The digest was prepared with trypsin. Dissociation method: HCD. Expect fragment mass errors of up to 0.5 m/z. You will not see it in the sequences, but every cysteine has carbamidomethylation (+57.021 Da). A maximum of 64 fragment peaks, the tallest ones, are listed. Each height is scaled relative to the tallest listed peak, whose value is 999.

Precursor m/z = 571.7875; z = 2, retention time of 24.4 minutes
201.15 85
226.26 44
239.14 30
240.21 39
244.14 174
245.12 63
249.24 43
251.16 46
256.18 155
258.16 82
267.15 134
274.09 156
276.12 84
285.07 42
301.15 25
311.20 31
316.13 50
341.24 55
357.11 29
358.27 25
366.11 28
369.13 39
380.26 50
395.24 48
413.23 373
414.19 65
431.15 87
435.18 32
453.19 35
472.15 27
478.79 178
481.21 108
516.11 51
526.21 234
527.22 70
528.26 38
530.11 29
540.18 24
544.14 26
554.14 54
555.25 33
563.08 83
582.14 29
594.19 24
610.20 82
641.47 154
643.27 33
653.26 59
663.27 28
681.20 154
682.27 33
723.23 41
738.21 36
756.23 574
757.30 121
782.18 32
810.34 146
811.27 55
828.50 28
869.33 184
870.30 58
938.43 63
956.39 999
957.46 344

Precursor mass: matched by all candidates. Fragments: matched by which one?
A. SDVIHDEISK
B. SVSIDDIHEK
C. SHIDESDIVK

Answer: B
Matched b and y ion counts: 1 for A, 11 for B and 3 for C.

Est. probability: 0.99
Fragment assignments:
256.18 → b3-H2O
258.16 → y2-H2O
274.09 → b3
276.12 → y2
369.13 → b4-H2O
395.24 → y3-H2O
413.23 → y3
414.19 → y3 13C
435.18 → y7++
478.79 → y8++
526.21 → y4
527.22 → y4 13C
641.47 → y5
738.21 → y6-H2O
756.23 → y6
757.30 → y6 13C
869.33 → y7
870.30 → y7 13C
938.43 → y8-H2O
956.39 → y8
957.46 → y8 13C